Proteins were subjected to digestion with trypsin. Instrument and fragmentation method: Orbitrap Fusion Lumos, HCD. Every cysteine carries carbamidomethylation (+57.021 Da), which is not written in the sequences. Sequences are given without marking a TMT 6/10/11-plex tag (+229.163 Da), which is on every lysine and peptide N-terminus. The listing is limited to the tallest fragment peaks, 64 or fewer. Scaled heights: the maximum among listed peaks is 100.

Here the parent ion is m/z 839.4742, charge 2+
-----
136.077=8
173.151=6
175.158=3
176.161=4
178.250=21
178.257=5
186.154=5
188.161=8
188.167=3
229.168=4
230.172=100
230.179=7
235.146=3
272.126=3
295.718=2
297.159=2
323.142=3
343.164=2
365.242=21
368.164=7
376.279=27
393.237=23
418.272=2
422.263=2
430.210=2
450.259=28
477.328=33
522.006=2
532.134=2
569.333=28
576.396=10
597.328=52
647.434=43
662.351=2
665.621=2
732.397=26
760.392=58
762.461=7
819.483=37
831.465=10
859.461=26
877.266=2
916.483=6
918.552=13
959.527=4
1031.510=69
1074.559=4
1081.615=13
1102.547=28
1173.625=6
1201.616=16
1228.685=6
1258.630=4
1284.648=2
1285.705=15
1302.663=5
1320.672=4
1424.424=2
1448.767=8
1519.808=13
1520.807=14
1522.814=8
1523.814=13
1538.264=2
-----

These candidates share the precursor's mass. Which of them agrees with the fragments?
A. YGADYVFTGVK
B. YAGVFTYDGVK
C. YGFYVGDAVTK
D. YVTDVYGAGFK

C. The b and y ions that match come to 6 for A, 4 for B, 20 for C and 4 for D.

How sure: almost certain, 99%
Fragment matches:
136.077: imm(Y)
230.172: tag ion
272.126: VGD internal
343.164: VGDA internal
365.242: a1
368.164: GFY internal
376.279: y1
393.237: b1
422.263: a2
450.259: b2
477.328: y2
569.333: a3
576.396: y3
597.328: b3
647.434: y4
732.397: a4
760.392: b4
762.461: y5
819.483: y6
831.465: a5
859.461: b5
916.483: b6
918.552: y7
1031.510: b7
1074.559: a8
1081.615: y8
1102.547: b8
1173.625: a9
1201.616: b9
1228.685: y9
1284.648: b10-H2O
1285.705: y10
1302.663: b10